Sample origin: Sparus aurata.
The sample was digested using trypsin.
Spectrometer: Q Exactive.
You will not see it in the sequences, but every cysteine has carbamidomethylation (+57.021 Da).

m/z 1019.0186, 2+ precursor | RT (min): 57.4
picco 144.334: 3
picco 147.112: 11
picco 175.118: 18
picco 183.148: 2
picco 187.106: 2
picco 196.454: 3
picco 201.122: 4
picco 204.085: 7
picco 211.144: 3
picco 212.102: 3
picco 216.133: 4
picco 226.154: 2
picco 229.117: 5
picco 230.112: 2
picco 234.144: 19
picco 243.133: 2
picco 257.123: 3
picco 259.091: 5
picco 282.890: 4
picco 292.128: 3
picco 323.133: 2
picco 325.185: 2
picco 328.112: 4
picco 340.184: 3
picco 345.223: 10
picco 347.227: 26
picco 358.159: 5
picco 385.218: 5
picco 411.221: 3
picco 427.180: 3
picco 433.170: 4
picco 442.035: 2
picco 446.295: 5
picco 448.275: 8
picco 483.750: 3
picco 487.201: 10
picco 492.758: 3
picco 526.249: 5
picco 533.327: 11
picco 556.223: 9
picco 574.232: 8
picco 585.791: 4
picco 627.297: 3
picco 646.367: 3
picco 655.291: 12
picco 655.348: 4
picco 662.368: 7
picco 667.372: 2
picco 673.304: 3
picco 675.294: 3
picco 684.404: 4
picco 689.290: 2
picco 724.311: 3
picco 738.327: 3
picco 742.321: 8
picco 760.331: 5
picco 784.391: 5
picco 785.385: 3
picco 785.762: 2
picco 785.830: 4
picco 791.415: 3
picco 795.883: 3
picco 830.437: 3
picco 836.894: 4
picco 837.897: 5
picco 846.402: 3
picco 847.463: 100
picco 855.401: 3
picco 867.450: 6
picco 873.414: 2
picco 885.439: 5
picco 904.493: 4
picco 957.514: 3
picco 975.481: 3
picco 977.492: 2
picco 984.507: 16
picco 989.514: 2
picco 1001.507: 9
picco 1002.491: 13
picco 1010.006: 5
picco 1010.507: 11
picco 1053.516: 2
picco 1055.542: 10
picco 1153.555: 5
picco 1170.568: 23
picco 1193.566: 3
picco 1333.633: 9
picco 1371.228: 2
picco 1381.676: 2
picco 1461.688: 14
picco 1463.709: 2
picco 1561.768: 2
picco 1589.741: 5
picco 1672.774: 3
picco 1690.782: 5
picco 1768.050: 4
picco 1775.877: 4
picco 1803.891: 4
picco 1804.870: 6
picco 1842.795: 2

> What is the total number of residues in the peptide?
Peptide length = 18 residues.

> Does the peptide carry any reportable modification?
The answer is no.

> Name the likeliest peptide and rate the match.
RVEAAQETVADYQQTISK (confidence 0.99)

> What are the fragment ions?
y(1) 147.112
y(2)-H2O 216.133
y(2) 234.144
y(3) 347.227
b(3) 385.218
y(4) 448.275
b(9)-H2O++ 483.750
b(9)++ 492.758
b(11)++ 585.791
b(6) 655.348
b(7) 784.391
b(15)-H2O++ 836.894
y(7) 867.450
b(8) 885.439
b(9) 984.507
prec-H2O++ 1010.006
prec-NH3++ 1010.507
y(9) 1053.516
b(10) 1055.542
b(11) 1170.568
b(12) 1333.633
b(13) 1461.688
b(14) 1589.741
b(15)-H2O 1672.774
b(15) 1690.782
a(16) 1775.877
b(16) 1803.891

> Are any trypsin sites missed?
1 skipped, after R1.

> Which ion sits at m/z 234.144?
The identity of the m/z 234.144 peak is y(2): the last 2 residues (SK), charge 1+.

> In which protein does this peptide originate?
Dynactin subunit 1 (DCTN1, A0A671VQY2), residues 503 to 520.